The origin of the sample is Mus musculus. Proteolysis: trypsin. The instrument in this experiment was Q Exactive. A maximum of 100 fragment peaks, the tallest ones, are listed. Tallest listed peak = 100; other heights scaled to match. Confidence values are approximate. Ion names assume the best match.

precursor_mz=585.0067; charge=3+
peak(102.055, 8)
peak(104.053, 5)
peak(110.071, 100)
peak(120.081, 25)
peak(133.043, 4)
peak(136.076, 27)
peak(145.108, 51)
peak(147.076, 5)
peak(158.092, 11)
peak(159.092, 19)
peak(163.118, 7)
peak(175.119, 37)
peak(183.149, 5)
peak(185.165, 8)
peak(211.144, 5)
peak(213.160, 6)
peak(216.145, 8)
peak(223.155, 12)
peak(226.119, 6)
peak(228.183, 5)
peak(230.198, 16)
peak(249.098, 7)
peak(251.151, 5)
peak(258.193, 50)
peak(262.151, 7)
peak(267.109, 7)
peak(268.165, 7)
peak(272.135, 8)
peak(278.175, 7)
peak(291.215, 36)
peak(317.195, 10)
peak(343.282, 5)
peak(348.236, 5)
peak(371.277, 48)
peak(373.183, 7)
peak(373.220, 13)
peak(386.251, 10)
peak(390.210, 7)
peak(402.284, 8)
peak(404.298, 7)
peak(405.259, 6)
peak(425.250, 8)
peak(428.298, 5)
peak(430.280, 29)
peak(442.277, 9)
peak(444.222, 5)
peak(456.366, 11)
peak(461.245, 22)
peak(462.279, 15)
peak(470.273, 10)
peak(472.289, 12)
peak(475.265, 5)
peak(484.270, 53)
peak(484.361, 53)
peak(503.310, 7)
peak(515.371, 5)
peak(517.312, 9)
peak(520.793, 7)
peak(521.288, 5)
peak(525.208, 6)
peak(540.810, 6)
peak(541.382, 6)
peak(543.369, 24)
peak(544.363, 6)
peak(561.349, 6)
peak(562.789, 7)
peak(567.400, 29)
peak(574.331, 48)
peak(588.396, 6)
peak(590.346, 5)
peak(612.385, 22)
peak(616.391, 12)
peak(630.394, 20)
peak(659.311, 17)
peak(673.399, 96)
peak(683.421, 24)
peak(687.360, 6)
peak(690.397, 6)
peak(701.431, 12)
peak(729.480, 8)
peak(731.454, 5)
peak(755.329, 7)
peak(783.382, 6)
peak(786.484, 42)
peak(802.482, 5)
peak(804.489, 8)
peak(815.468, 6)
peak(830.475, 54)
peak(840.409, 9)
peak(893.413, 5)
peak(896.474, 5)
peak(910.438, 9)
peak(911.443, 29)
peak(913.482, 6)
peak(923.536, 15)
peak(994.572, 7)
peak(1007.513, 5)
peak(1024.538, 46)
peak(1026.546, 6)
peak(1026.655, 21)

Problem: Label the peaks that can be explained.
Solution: 175.119: y1 +R, 390.210: y4 +TGG, 461.245: y5 +A, 574.331: y6 +I, 673.399: y7 +V, 786.484: y8 +I, 923.536: y9 +H, 462.279: y9^2, 216.145: b1 +[iTRAQ4plex]-A, 317.195: b2 +T, 430.280: b3 +L, 630.394: b5 +LS, 701.431: b6 +A, 830.475: b7 +E, 484.270: b8^2 +H, 540.810: b9^2 +I, 590.346: b10^2 +V, 158.092: y1-17, 272.135: y3-17, 373.183: y4-17, 444.222: y5-17, 612.385: b5-18, 683.421: b6-18, 475.265: b8-18^2, 402.284: a3, 802.482: a7, 185.165: IV-28 internal, 213.160: IV internal, 223.155: HI-28 internal, 249.098: EH-18 internal, 251.151: HI internal, 267.109: EH internal, 102.055: immonium E, 110.071: immonium H, 145.108: cleaved tag

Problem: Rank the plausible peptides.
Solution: [iTRAQ4plex]-ATLLSAEHIVIATGGR
Match confidence: almost certain
Not ruled out: none close

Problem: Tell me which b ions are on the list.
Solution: b1, b2, b3, b5, b6, b7, b8, b9 and b10.